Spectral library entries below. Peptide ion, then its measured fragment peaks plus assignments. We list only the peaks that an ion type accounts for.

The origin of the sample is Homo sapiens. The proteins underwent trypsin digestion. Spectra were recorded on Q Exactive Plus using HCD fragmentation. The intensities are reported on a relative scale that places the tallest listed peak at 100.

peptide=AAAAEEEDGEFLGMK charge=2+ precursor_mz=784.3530
102.055: 13 (imm E), 115.087: 23 (a2), 120.081: 16 (imm F), 129.102: 32 (y1-H2O), 130.086: 12 (y1-NH3), 143.081: 50 (b2), 147.113: 22 (y1), 173.091: 6 (int(AE-CO)), 201.086: 13 (int(AE)), 214.118: 57 (b3)
241.082: 12 (int(EE-H2O)), 259.092: 17 (int(EE)), 272.124: 13 (int(AAE)), 285.156: 13 (b4), 335.175: 23 (y3), 448.259: 15 (y4), 595.324: 12 (y5), 713.320: 100 (y13++), 781.393: 20 (y7), 896.418: 21 (y8)
1025.458: 21 (y9), 1136.479: 9 (y10-H2O), 1154.497: 19 (y10), 1283.555: 13 (y11)
Certainty: 99%